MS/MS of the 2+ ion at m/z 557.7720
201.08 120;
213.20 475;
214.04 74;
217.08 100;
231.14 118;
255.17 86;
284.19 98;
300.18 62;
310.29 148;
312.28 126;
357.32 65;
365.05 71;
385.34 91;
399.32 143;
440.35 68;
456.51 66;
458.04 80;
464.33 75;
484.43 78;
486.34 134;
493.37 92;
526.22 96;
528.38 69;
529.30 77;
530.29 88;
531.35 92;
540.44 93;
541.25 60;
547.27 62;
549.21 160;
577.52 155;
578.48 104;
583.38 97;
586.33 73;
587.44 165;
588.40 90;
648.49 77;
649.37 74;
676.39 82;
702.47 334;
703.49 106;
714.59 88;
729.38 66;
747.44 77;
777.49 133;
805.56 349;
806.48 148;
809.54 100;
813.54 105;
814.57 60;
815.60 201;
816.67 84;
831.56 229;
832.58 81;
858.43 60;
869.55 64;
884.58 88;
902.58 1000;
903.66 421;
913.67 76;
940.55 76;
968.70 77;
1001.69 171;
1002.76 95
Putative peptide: IVAEDTSSGVH (confident, 99%)
Modified residues: none | Formula: C46H75N13O19 | Error: -0.7 ppm | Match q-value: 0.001 | Residues the ladder does not order: V10-H11
Assignments: {"902.58": "y9+", "213.20": "b2+", "903.66": "y9+ isotope", "702.47": "y7+", "831.56": "y8+", "1001.69": "y10+", "587.44": "y6+", "399.32": "y4+", "486.34": "y5+", "312.28": "y3+", "703.49": "y7+ isotope", "284.19": "b3+", "1002.76": "y10+ isotope", "385.34": "a4+", "255.17": "y2+", "832.58": "y8+ isotope", "528.38": "b5+"}

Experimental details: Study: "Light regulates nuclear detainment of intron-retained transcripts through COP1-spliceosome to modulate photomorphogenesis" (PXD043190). Derived from Arabidopsis thaliana. Sample conditions: genotype: DCS4 overexpression (Flag tag); treatment: immunoprecipitation bait DCS4 (Flag tag). The protease used was trypsin. Run on Orbitrap Fusion, fragmented with HCD. Low-resolution MS/MS; allow 0.5 m/z on fragment masses.